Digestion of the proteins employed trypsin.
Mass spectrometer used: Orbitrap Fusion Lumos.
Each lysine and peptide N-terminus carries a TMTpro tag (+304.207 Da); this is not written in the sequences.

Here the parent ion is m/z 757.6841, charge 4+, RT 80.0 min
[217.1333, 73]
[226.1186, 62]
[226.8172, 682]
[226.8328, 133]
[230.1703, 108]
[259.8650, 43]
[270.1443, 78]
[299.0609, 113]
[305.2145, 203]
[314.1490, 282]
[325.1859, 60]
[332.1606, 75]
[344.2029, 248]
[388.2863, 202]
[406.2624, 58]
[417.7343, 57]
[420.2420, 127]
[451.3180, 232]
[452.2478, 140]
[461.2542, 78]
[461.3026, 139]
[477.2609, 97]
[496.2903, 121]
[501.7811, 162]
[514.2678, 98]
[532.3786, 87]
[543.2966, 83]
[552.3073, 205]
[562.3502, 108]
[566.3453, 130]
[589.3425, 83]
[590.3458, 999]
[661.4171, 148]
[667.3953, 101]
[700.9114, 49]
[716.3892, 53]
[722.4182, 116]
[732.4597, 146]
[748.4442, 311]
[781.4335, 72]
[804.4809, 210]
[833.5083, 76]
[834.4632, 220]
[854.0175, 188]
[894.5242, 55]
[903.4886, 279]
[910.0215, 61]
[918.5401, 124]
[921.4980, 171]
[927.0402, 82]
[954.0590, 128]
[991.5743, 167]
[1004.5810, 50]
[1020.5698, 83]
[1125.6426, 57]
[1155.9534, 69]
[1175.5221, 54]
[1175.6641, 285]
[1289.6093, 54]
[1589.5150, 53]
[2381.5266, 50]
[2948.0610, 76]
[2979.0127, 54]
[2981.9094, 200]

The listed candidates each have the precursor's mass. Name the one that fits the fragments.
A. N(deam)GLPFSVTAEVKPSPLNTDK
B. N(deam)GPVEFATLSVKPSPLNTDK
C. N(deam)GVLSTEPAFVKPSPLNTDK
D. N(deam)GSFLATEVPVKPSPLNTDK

Answer: A
Matched b and y ion counts: 20 for A, 15 for B, 13 for C and 13 for D.

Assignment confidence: confident, 99%
Identified fragments: 451.3180 (y1 +K), 566.3453 (y2 +D), 667.3953 (y3 +T), 781.4335 (y4 +N), 894.5242 (y5 +L), 991.5743 (y6 +P), 496.2903 (y6^2), 1175.6641 (y8 +PS), 804.4809 (y9^2 +K), 854.0175 (y10^2 +V), 918.5401 (y11^2 +E), 954.0590 (y12^2 +A), 1004.5810 (y13^2 +T), 420.2420 (b1 +N(deam)), 477.2609 (b2 +G), 590.3458 (b3 +L), 834.4632 (b5 +PF), 921.4980 (b6 +S), 1020.5698 (b7 +V), 927.0402 (b12^2), 910.0215 (y11-NH3^2), 903.4886 (b6-H2O), 562.3502 (a3), 314.1490 (internal PFS-H2O), 325.1859 (internal PLN), 332.1606 (internal PFS), 532.3786 (internal VK), 661.4171 (internal EVK), 732.4597 (internal AEVK), 305.2145 (whole tag)